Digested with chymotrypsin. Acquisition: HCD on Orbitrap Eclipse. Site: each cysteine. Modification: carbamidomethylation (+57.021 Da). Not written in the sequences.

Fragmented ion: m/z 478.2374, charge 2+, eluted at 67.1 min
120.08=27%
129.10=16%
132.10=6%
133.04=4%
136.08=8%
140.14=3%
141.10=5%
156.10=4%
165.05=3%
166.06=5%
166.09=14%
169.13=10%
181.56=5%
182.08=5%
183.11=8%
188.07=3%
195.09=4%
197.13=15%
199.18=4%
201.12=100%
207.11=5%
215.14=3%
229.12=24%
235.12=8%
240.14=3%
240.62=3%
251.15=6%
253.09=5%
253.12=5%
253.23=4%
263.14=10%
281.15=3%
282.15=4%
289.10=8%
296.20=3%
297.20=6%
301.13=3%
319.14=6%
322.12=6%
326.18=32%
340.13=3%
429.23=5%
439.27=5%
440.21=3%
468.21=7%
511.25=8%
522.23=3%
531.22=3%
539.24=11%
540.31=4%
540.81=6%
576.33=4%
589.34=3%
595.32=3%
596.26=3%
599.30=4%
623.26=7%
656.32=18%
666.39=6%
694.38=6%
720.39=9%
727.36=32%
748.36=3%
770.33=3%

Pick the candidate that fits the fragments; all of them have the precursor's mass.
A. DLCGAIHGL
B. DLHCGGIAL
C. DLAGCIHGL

Select C (DLAGCIHGL). Matched b and y ions per candidate: 5 for A, 3 for B and 7 for C.

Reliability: 99%
Marked peaks: y1 (132.10); immonium C(cam) (133.04); a2 (201.12); b2 (229.12); int. AGC (289.10); y3 (326.18); y4 (439.27); int. GCIH (468.21); y5 (599.30); y6 (656.32); y7 (727.36)